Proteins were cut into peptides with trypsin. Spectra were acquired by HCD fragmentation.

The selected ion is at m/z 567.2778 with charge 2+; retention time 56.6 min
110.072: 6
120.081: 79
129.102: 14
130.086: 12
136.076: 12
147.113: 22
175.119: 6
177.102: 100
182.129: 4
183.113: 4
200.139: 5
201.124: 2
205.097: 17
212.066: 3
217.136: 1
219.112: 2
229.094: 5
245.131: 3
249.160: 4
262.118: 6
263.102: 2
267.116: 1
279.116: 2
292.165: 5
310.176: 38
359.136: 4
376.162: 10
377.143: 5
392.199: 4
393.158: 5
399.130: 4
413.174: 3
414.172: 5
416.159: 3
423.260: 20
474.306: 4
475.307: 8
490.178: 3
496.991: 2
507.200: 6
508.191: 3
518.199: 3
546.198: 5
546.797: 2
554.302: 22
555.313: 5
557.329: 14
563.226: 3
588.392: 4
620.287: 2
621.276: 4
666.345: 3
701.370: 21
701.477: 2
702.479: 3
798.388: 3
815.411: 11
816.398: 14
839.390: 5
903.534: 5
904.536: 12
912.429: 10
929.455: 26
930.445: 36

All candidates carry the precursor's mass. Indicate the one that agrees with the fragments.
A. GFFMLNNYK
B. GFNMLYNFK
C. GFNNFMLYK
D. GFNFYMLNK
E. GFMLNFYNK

C fits best.

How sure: 0.99
Fragment matches: 177.102 (a2), 120.081 (imm F), 310.176 (y2), 929.455 (y7), 147.113 (y1), 554.302 (y4), 701.370 (y5), 423.260 (y3), 205.097 (b2), 129.102 (y1-H2O), 130.086 (y1-NH3), 136.076 (imm Y), 815.411 (y6), 912.429 (y7-NH3), 376.162 (int(FNN)), 262.118 (int(FN)), 507.200 (int(NNFM)), 229.094 (int(NN)), 393.158 (int(NFM)), 292.165 (y2-H2O), 392.199 (int(FML)), 563.226 (b5-NH3), 245.131 (int(ML)), 416.159 (b4-NH3), 798.388 (y6-NH3), 279.116 (int(FM)), 217.136 (int(ML-CO))